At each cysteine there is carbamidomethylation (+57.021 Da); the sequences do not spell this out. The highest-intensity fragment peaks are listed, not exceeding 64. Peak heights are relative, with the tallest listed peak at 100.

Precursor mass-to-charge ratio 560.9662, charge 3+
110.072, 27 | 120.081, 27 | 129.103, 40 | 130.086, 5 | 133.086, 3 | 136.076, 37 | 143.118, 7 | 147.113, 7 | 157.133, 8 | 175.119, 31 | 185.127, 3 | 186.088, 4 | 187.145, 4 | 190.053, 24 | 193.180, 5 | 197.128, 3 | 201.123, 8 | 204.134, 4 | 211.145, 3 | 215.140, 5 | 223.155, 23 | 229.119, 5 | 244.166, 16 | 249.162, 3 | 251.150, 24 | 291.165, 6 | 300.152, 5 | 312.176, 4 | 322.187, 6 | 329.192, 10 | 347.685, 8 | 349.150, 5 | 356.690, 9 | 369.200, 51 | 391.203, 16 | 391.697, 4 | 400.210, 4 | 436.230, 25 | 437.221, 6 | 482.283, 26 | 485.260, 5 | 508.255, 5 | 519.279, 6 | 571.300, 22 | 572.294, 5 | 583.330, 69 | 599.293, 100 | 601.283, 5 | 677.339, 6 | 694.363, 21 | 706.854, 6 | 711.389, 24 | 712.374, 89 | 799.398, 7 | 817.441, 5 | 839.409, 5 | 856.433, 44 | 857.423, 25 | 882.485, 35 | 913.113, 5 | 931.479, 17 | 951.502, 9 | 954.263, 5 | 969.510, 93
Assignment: HIANYISGIQ[Deamidated]TIGHR
Confidence: 0.99
Share of listed intensity explained: 75%
Bond coverage: 13 of 14
Peaks accounted for: imm. H at 110.072; imm. Y at 136.076; int(IA-CO) at 157.133; y1+ at 175.119; int(IA) at 185.127; int(AN) at 186.088; int(TI-CO) at 187.145; int(TI-H2O) at 197.128; int(IS) at 201.123; int(TI) at 215.140; a2+ at 223.155; b2+ at 251.150; b5++ at 300.152; y2+ at 312.176; b3+ at 322.187; b6-H2O++ at 347.685; int(ANY) at 349.150; b6++ at 356.690; y3+ at 369.200; b7-H2O++ at 391.203; b7-NH3++ at 391.697; b7++ at 400.210; b4+ at 436.230; y4+ at 482.283; b9++ at 485.260; a5+ at 571.300; y5+ at 583.330; b5+ at 599.293; b6-H2O+ at 694.363; y13-H2O++ at 706.854; b6+ at 712.374; b7+ at 799.398; b8-NH3+ at 839.409; b8+ at 856.433; y8+ at 882.485; b9-H2O+ at 951.502; b9+ at 969.510

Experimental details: Organism: Homo sapiens. Proteins were proteolysed with trypsin. Fragmentation by HCD.